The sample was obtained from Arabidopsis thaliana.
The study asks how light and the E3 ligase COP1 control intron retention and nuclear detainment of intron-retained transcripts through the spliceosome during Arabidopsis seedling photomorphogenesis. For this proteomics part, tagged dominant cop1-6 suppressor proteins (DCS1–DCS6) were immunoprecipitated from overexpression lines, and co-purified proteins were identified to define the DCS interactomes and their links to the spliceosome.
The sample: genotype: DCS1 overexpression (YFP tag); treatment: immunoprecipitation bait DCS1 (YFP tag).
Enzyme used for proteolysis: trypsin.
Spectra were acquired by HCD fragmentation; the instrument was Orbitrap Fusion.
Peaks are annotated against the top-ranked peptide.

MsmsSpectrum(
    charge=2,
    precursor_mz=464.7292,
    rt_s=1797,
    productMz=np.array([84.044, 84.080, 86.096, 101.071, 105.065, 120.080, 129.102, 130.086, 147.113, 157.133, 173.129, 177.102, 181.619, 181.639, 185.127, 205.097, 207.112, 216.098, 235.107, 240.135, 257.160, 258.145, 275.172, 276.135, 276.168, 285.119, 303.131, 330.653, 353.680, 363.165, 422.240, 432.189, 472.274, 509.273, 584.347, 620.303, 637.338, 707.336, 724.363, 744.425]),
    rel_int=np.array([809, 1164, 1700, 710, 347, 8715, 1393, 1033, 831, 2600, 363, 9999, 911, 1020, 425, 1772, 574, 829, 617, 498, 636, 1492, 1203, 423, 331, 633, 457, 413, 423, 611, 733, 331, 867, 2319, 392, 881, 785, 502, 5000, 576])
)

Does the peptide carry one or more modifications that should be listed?
No, there is none to report.

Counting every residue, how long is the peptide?
A total of 8 residues.

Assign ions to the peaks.
84.044	imm Q-NH3
84.080	imm K-NH3
101.071	imm Q
120.080	imm F
129.102	y1-H2O
130.086	y1-NH3
147.113	y1
177.102	a2
205.097	b2
207.112	internal FS-CO
216.098	internal SQ
235.107	internal FS
257.160	y2-H2O
258.145	y2-NH3
275.172	y2
276.135	internal FQ
285.119	internal SQS-H2O
303.131	internal SQS
353.680	y6-H2O++
363.165	internal FSQ
422.240	y3
509.273	y4
620.303	y5-NH3
637.338	y5
707.336	y6-NH3
724.363	y6

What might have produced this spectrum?
GFSQSFQK - secure

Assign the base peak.
The peak at m/z 177.102 belongs to a2, i.e. the first 2 residues (GF), charge 1+, minus CO.

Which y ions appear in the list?
y1, y2, y3, y4, y5 and y6.

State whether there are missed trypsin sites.
Zero missed sites.

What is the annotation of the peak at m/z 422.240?
m/z 422.240 is assigned as y3, that is, the last 3 residues (FQK), charge 1+.